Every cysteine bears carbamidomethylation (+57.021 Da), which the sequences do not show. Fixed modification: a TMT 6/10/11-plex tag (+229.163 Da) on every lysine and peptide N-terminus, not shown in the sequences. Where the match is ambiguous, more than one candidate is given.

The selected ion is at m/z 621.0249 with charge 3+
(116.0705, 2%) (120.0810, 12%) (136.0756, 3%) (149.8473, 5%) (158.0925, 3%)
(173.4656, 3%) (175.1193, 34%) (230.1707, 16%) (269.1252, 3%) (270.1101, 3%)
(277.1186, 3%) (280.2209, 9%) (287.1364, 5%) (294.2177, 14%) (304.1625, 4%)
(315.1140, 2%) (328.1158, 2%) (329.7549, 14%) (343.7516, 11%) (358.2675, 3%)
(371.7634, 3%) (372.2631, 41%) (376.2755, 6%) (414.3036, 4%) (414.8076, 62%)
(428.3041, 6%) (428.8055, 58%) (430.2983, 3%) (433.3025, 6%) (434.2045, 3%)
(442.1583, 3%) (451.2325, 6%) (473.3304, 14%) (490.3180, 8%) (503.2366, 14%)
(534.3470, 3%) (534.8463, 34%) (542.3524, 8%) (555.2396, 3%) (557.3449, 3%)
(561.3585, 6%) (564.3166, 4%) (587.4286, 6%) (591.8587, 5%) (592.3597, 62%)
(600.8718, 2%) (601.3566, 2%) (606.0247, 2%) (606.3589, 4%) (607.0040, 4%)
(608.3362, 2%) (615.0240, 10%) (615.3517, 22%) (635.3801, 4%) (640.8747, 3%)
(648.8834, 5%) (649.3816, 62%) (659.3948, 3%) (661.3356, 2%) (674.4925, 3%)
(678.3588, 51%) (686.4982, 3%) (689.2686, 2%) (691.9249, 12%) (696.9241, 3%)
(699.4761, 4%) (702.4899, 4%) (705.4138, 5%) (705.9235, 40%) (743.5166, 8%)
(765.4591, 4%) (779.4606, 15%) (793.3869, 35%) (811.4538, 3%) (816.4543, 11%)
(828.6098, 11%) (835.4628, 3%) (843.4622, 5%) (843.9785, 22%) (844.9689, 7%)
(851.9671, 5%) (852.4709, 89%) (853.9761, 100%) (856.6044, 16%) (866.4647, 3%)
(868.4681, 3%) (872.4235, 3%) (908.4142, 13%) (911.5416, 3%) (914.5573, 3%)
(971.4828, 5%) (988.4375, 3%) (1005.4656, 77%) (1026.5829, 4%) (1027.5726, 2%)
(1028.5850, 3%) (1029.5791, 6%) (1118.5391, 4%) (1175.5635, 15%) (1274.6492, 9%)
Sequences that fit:
1) KVGLPDDNLFER [0.99]
Calculated mass: 1860.0511 Da | Error: +1.0 ppm | Matched intensity: 60% | Backbone bonds with an ion: 11 of 11 | Protein: Sulfatase N-terminal domain-containing protein (CHLRE_04g226050v5, A0A2K3DUM3) | Organism: Chlamydomonas reinhardtii | Neutral mass: 1860.053 Da | Order not shown by the fragments: none
Assigned peaks:
- 1005.47: y(8)
- 649.38: b(8)^2+
- 592.36: b(7)^2+
- 428.81: b(4)^2+
- 678.36: y(5)
- 372.26: b(3)^2+
- 705.92: b(9)^2+
- 793.39: y(6)
- 534.85: b(6)^2+
- 175.12: y(1)
- 843.98: b(11)^2+
- 615.35: precursor-NH3^3+
- 856.60: b(4)
- 230.17: whole tag
- 1175.56: y(10)
- 779.46: b(10)^2+
- 294.22: b(1)^2+
- 503.24: y(8)^2+
- 908.41: y(7)
- 120.08: immonium F
- 343.75: b(2)^2+
- 828.61: a(4)
- 615.02: precursor-H2O^3+
- 1274.65: y(11)
- 743.52: b(3)
- 451.23: y(3)
- 587.43: b(1)
- 287.14: y(2)-NH3
- 564.32: y(4)
- 304.16: y(2)
- 434.20: y(3)-NH3
- 686.50: b(2)
- 442.16: internal PDDN
- 277.12: internal FE
- 988.44: y(8)-NH3
- 555.24: internal PDDNL
- 835.46: b(11)-NH3^2+
- 158.09: y(1)-NH3
- 696.92: b(9)-H2O^2+
- 661.34: y(5)-NH3
- 328.12: internal PDD

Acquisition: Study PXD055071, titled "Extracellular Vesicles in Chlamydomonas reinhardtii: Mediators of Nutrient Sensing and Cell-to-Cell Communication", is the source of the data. This one is from Chlamydomonas reinhardtii. The sample: material: extracellular vesicles from culture medium. The proteins underwent trypsin digestion. Instrument used: Orbitrap Fusion. Fragmentation used: HCD.